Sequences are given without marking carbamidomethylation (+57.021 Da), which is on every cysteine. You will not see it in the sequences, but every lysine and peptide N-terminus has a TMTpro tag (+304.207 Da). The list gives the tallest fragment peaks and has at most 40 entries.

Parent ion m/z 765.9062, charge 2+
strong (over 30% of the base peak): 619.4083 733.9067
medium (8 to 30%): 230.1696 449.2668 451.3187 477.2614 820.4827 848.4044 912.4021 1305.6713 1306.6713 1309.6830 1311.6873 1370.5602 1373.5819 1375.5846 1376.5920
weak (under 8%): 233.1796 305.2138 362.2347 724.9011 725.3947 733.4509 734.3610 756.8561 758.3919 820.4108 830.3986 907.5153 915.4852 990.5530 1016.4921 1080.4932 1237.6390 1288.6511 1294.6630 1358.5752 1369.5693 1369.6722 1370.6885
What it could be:
1. GDM[Oxidation]SSNPAK (very high, 99%)
Formula: C51[13C]14H109N13[15N]4O22S; Bonds covered: 7 of 8; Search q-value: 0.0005; Protein: Tenascin (TNC, P24821); Residues: 878-886; Protein's organism: Homo sapiens
Explained peaks: 451.32 -> y1; 619.41 -> y3; 733.45 -> y4; 820.48 -> y5; 907.52 -> y6; 362.23 -> b1; 477.26 -> b2; 912.40 -> b6; 1080.49 -> b8; 990.55 -> y7-CH4SO; 734.36 -> b5-CH4SO; 848.40 -> b6-CH4SO; 1016.49 -> b8-CH4SO; 449.27 -> a2; 733.91 -> p-CH4SO^2+; 305.21 -> whole tag

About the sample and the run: The biological source of the sample is Homo sapiens. Proteolytic enzyme: trypsin. Setup: Orbitrap Exploris 480, HCD.